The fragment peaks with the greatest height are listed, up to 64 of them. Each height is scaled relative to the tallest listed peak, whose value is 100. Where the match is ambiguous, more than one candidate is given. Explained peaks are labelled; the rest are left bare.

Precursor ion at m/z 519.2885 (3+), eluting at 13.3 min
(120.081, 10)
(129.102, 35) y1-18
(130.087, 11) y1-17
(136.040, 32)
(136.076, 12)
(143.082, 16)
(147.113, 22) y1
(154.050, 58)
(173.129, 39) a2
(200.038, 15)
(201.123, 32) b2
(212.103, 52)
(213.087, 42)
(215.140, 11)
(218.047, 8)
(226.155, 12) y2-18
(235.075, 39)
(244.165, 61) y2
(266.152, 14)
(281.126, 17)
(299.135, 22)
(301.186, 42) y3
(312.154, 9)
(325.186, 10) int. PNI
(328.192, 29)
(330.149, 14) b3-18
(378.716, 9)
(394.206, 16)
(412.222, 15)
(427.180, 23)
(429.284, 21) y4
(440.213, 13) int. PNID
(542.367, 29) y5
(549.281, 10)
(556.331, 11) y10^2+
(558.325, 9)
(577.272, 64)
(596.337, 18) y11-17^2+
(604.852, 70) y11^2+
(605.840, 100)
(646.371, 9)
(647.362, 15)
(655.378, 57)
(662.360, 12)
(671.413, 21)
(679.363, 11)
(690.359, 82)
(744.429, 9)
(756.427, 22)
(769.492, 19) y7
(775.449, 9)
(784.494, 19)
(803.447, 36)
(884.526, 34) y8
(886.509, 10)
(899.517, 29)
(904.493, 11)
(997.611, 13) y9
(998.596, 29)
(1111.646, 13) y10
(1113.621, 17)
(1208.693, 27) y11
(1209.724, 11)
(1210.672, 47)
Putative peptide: ISM(+15.99)PNIDLNLKGPK, probability 0.99
Modifications: oxidation on M3
Monoisotopic mass: 1554.8440 Da
Mass error: -0.2 ppm
Explained intensity: 33%
Cleavages seen: 11 of 13

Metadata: Recorded for this sample: strain: H9c2. The proteins had been digested by trypsin. The peptide ions were fragmented by HCD.